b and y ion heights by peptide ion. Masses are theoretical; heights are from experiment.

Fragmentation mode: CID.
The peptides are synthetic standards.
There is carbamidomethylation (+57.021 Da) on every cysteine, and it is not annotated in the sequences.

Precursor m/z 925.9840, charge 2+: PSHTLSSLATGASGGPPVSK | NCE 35
333.21; I=91 = y(3)
423.20; I=774 = b(4)
430.27; I=422 = y(4)
479.25; I=257 = y(11)++
498.26; I=206 = b(10)++
527.32; I=3081 = y(5)
536.28; I=1477 = b(5)
562.29; I=231 = b(12)++
571.31; I=258 = y(13)++
584.34; I=1354 = y(6)
623.31; I=1699 = b(6)
634.32; I=329 = b(14)++
641.36; I=3469 = y(7)
658.35; I=583 = y(15)++
662.83; I=199 = b(15)++
710.35; I=2119 = b(7)
711.35; I=588 = b(16)++
714.89; I=282 = y(16)++
728.39; I=4768 = y(8)
765.41; I=301 = y(17)++
799.43; I=1565 = y(9)
809.42; I=2956 = b(18)++
823.43; I=4489 = b(8)
833.94; I=5244 = y(18)++
852.93; I=1904 = b(19)++
856.45; I=7084 = y(10)
877.46; I=1160 = y(19)++
894.47; I=7738 = b(9)
957.50; I=8114 = y(11)
995.52; I=4338 = b(10)
1028.54; I=9999 = y(12)
1052.54; I=1255 = b(11)
1123.57; I=4191 = b(12)
1141.62; I=3679 = y(13)
1210.61; I=2771 = b(13)
1228.65; I=4514 = y(14)
1267.63; I=1753 = b(14)
1315.69; I=9062 = y(15)
1324.65; I=2885 = b(15)
1421.70; I=419 = b(16)
1428.77; I=2981 = y(16)
1518.75; I=84 = b(17)
1529.82; I=2016 = y(17)
1617.82; I=1500 = b(18)
1704.86; I=101 = b(19)
1753.91; I=44 = y(19)

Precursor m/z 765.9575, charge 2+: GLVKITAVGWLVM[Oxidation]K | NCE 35
270.18; I=747 = b(3)
294.15; I=1091 = y(2)
342.23; I=369 = b(7)++
393.22; I=1237 = y(3)
398.28; I=1266 = b(4)
420.27; I=3330 = b(9)++
460.26; I=251 = y(8)++
506.30; I=2868 = y(4)
511.36; I=3589 = b(5)
513.31; I=1554 = b(10)++
567.32; I=429 = y(10)++
569.85; I=1328 = b(11)++
612.41; I=2336 = b(6)
619.39; I=1323 = b(12)++
631.37; I=6391 = y(11)++
680.90; I=5512 = y(12)++
683.45; I=4035 = b(7)
692.38; I=2881 = y(5)
737.45; I=9999 = y(13)++
749.40; I=8793 = y(6)
782.51; I=4265 = b(8)
839.53; I=1815 = b(9)
848.47; I=3559 = y(7)
919.51; I=3176 = y(8)
1020.55; I=8573 = y(9)
1025.61; I=1711 = b(10)
1133.64; I=6152 = y(10)
1138.70; I=2241 = b(11)
1237.77; I=2042 = b(12)
1261.73; I=478 = y(11)
1360.80; I=215 = y(12)
1384.80; I=1655 = b(13)

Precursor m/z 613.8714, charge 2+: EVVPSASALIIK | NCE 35
229.12; I=965 = b(2)
260.20; I=256 = y(2)
328.19; I=1446 = b(3)
358.24; I=3 = y(7)++
373.28; I=188 = y(3)
425.24; I=23 = b(4)
450.28; I=9999 = y(9)++
486.36; I=102 = y(4)
499.82; I=1572 = y(10)++
512.27; I=14 = b(5)
549.35; I=17 = y(11)++
557.40; I=211 = y(5)
583.31; I=65 = b(6)
644.43; I=643 = y(6)
670.34; I=15 = b(7)
715.47; I=285 = y(7)
741.38; I=17 = b(8)
802.50; I=265 = y(8)
854.46; I=58 = b(9)
899.56; I=7582 = y(9)
967.55; I=122 = b(10)
998.62; I=623 = y(10)
1080.63; I=60 = b(11)

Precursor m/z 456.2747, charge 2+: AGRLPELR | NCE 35
129.07; I=144 = b(2)
175.12; I=1236 = y(1)
248.16; I=49 = b(5)++
285.17; I=486 = b(3)
288.20; I=9892 = y(2)
312.68; I=42 = b(6)++
314.19; I=221 = y(5)++
369.22; I=269 = b(7)++
392.25; I=404 = y(6)++
398.25; I=766 = b(4)
417.25; I=462 = y(3)
495.30; I=225 = b(5)
514.30; I=1560 = y(4)
624.35; I=9999 = b(6)
627.38; I=1145 = y(5)
737.43; I=1079 = b(7)
783.48; I=606 = y(6)
840.51; I=4 = y(7)

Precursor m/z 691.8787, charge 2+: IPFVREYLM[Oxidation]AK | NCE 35
211.14; I=356 = b(2)
218.15; I=976 = y(2)
307.19; I=38 = b(5)++
358.21; I=856 = b(3)
365.19; I=1321 = y(3)
453.25; I=3816 = b(7)++
457.28; I=427 = b(4)
463.74; I=325 = y(7)++
478.27; I=1179 = y(4)
513.28; I=1260 = y(8)++
583.31; I=1988 = b(9)++
586.81; I=3183 = y(9)++
613.38; I=1180 = b(5)
635.34; I=9999 = y(10)++
641.33; I=1943 = y(5)
742.42; I=2427 = b(6)
770.38; I=607 = y(6)
905.49; I=2773 = b(7)
926.48; I=928 = y(7)
1018.57; I=4502 = b(8)
1025.54; I=980 = y(8)
1165.61; I=3374 = b(9)
1172.61; I=3415 = y(9)
1236.64; I=2998 = b(10)
1269.67; I=529 = y(10)

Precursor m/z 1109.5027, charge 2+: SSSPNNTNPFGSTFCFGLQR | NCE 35
359.16; I=10 = b(4)
416.26; I=213 = y(3)
473.20; I=1305 = b(5)
473.28; I=1305 = y(4)
587.24; I=158 = b(6)
620.35; I=1365 = y(5)
660.31; I=32 = y(11)++
688.29; I=290 = b(7)
708.84; I=112 = y(12)++
780.38; I=2607 = y(6)
802.33; I=634 = b(8)
816.39; I=38 = y(14)++
873.41; I=108 = y(15)++
899.39; I=88 = b(9)
927.45; I=2068 = y(7)
930.43; I=205 = y(16)++
1028.50; I=2390 = y(8)
1046.45; I=660 = b(10)
1103.48; I=2 = b(11)
1115.53; I=1420 = y(9)
1172.55; I=4253 = y(10)
1190.51; I=300 = b(12)
1291.55; I=219 = b(13)
1319.62; I=665 = y(11)
1416.67; I=9999 = y(12)
1438.62; I=309 = b(14)
1530.72; I=2395 = y(13)
1598.65; I=201 = b(15)
1631.76; I=791 = y(14)
1745.72; I=531 = b(16)
1745.81; I=531 = y(15)
1802.74; I=53 = b(17)
1859.85; I=66 = y(16)
1915.83; I=122 = b(18)
1956.90; I=43 = y(17)

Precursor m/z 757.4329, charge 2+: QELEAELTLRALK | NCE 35
258.11; I=1251 = b(2)
260.20; I=657 = y(2)
331.23; I=1262 = y(3)
351.24; I=306 = y(6)++
371.19; I=1960 = b(3)
472.30; I=1535 = y(8)++
487.34; I=4140 = y(4)
500.24; I=1218 = b(4)
571.27; I=1712 = b(5)
572.34; I=1498 = y(10)++
592.32; I=4880 = b(10)++
600.42; I=6645 = y(5)
627.84; I=6132 = b(11)++
628.88; I=8983 = y(11)++
684.38; I=9999 = b(12)++
693.40; I=3520 = y(12)++
700.31; I=3654 = b(6)
701.47; I=6908 = y(6)
813.40; I=1153 = b(7)
814.55; I=6078 = y(7)
914.45; I=676 = b(8)
943.59; I=5190 = y(8)
1014.63; I=7987 = y(9)
1027.53; I=1140 = b(9)
1143.67; I=4165 = y(10)
1183.63; I=2734 = b(10)
1254.67; I=4782 = b(11)
1256.76; I=3549 = y(11)
1367.75; I=3564 = b(12)
1385.80; I=920 = y(12)

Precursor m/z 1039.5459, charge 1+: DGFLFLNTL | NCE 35
320.12; I=721 = b(3)
347.19; I=560 = y(3)
433.21; I=1152 = b(4)
460.28; I=1066 = y(4)
580.28; I=7856 = b(5)
607.34; I=3230 = y(5)
693.36; I=9999 = b(6)
720.43; I=2264 = y(6)
807.40; I=1747 = b(7)
867.50; I=635 = y(7)
908.45; I=7133 = b(8)
924.52; I=283 = y(8)

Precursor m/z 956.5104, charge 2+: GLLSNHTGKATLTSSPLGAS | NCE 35
284.20; I=38 = b(3)
347.19; I=185 = y(4)
371.23; I=158 = b(4)
444.25; I=5288 = y(5)
485.27; I=119 = b(5)
490.27; I=122 = b(10)++
531.28; I=1412 = y(6)
540.79; I=96 = b(11)++
566.81; I=81 = y(12)++
595.32; I=371 = y(13)++
597.34; I=357 = b(12)++
618.31; I=801 = y(7)
622.33; I=1174 = b(6)
691.38; I=317 = b(14)++
714.38; I=378 = y(15)++
719.36; I=2341 = y(8)
723.38; I=1428 = b(7)
734.89; I=484 = b(15)++
771.40; I=402 = y(16)++
780.40; I=954 = b(8)
783.42; I=1047 = b(16)++
814.92; I=595 = y(17)++
832.44; I=1442 = y(9)
871.46; I=954 = y(18)++
903.99; I=9999 = b(19)++
908.49; I=1476 = b(9)
928.00; I=462 = y(19)++
933.49; I=1647 = y(10)
979.53; I=735 = b(10)
1004.53; I=420 = y(11)
1080.58; I=1857 = b(11)
1132.62; I=437 = y(12)
1189.64; I=1642 = y(13)
1193.66; I=6030 = b(12)
1290.69; I=1394 = y(14)
1294.71; I=3310 = b(13)
1381.74; I=2095 = b(14)
1427.75; I=834 = y(15)
1468.78; I=5239 = b(15)
1541.79; I=184 = y(16)
1565.83; I=95 = b(16)
1628.82; I=184 = y(17)
1678.91; I=53 = b(17)
1735.93; I=18 = b(18)
1741.91; I=20 = y(18)
1806.97; I=28 = b(19)